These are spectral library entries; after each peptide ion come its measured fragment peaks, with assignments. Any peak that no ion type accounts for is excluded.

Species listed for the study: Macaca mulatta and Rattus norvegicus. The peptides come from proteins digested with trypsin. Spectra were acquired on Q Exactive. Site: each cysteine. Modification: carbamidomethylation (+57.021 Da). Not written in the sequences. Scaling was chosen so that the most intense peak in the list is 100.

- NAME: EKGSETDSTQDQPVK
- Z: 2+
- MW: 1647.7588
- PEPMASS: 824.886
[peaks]
129.102 Th / 100 [y1-H2O]
130.086 Th / 17 [y1-NH3]
147.113 Th / 43 [y1]
240.133 Th / 53 [b2-H2O]
246.180 Th / 21 [y2]
258.144 Th / 6 [b2]
315.164 Th / 6 [b3]
343.233 Th / 54 [y3]
453.281 Th / 18 [y4-H2O]
454.264 Th / 25 [y4-NH3]
471.289 Th / 19 [y4]
747.321 Th / 6 [b7]
815.419 Th / 8 [y7]
815.876 Th / 26 [prec-H2O++]
902.453 Th / 23 [y8]
1017.488 Th / 17 [y9]
1118.528 Th / 34 [y10]
1306.541 Th / 6 [b12]
1391.622 Th / 45 [y13]
Assignment confidence: very high, 99%